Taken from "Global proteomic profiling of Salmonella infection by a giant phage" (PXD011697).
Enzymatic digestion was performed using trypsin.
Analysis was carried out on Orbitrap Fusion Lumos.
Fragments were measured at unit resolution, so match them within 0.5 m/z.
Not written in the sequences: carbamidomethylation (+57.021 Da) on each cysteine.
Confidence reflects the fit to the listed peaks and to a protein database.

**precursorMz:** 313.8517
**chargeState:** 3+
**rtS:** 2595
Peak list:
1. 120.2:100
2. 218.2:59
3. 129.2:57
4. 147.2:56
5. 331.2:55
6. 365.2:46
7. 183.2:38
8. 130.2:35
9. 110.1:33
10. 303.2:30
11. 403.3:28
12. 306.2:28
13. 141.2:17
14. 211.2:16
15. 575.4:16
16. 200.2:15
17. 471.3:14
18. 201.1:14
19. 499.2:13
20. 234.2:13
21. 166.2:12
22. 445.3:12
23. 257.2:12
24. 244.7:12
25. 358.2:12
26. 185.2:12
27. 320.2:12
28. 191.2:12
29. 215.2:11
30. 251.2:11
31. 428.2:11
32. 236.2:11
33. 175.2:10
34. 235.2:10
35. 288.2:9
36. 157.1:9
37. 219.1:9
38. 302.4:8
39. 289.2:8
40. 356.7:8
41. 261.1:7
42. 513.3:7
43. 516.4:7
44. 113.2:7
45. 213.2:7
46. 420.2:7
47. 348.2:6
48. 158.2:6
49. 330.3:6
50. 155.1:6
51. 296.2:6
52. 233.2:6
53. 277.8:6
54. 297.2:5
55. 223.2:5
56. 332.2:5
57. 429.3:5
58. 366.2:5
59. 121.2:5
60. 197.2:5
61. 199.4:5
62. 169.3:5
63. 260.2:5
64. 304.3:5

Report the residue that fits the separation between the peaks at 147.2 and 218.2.
The peaks are 71.0 apart, matching alanine (A) with residue mass 71.0.

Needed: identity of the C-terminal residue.
It is lysine (K).

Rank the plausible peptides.
NLHPIFAK
Reliability: 99%

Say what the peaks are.
120.2 = imm. F, 218.2 = y2, 129.2 = y1-H2O, 147.2 = y1, 365.2 = y3 or b3, 183.2 = b3++ or y3++, 110.1 = imm. H, 211.2 = b2-NH3, 575.4 = y5 or b5, 200.2 = a2 or y2-H2O, 288.2 = y5++ or b5++

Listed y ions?
y1 and y2.